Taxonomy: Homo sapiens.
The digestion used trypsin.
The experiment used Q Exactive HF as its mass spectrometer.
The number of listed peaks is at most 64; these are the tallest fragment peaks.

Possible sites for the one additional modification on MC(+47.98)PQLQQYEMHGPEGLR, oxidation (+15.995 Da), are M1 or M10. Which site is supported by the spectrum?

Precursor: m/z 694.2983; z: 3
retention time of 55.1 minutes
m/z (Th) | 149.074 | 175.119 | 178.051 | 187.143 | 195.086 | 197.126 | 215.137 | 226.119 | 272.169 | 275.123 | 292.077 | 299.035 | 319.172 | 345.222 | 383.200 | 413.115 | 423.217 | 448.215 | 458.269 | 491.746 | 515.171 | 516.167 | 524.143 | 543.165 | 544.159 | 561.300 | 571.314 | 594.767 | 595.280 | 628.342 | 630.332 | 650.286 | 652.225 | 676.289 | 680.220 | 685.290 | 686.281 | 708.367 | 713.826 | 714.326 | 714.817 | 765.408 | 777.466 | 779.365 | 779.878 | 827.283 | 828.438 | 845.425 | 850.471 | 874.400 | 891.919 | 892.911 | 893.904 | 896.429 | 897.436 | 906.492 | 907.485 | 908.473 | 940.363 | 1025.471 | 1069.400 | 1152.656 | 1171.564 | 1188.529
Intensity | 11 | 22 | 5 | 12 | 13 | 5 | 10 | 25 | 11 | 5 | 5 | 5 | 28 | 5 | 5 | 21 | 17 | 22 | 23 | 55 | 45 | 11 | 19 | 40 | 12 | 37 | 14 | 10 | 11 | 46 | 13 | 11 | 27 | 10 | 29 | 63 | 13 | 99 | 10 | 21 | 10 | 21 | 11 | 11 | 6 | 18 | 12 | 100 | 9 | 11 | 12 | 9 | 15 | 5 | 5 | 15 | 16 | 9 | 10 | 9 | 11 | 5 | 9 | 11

Assigned site M1: M(+15.99)C(+47.98)PQLQQYEMHGPEGLR. Ion evidence (b4 at 524.143, y13++ at 779.365 and y15++ at 891.919) fits M1, not M10.

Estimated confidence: 0.90
Peak labels:
628.342: y6
175.119: y1
714.326: y12-NH3++
765.408: y7
524.143: b4
571.314: y5
891.919: y15++
650.286: y11-NH3++
779.365: y13++
1188.529: y10
713.826: y12-H2O++
594.767: y10++
1025.471: y9
897.436: y8 iso1
299.035: b2
383.200: y7++
896.429: y8
345.222: y3